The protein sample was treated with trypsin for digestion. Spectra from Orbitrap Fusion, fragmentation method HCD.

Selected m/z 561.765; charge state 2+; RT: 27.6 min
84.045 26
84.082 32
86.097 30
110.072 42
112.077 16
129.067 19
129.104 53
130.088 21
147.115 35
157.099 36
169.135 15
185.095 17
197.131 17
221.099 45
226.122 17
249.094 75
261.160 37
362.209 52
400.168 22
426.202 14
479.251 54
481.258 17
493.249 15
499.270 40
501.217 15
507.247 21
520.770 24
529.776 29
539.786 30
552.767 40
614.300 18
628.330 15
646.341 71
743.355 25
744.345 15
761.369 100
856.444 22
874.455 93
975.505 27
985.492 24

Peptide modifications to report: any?
Yes. Modification(s): oxidation on M1.

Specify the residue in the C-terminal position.
Lysine, K.

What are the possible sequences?
M[+15.9949]TLDFHTNK (0.99)

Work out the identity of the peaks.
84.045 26 ?
84.082 32 imm K-NH3
86.097 30 imm L/I
110.072 42 imm H
112.077 16 ?
129.067 19 ?
129.104 53 y1-H2O
130.088 21 y1-NH3
147.115 35 y1
157.099 36 ?
169.135 15 ?
185.095 17 b2-CH4SO
197.131 17 ?
221.099 45 a2
226.122 17 ?
249.094 75 b2
261.160 37 y2
362.209 52 y3
400.168 22 internal DFH
426.202 14 ?
479.251 54 y8-H2O^2+
481.258 17 y4-H2O
493.249 15 ?
499.270 40 y4
501.217 15 internal DFHT
507.247 21 ?
520.770 24 ?
529.776 29 prec-CH4SO^2+
539.786 30 ?
552.767 40 prec-H2O^2+
614.300 18 ?
628.330 15 y5-H2O
646.341 71 y5
743.355 25 y6-H2O
744.345 15 y6-NH3
761.369 100 y6
856.444 22 y7-H2O
874.455 93 y7
975.505 27 y8
985.492 24 ?

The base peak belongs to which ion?
The peak at m/z 761.369 is the ion y6, which here means the last 6 residues (DFHTNK), charge 1+.

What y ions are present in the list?
y1, y2, y3, y4, y5, y6, y7 and y8.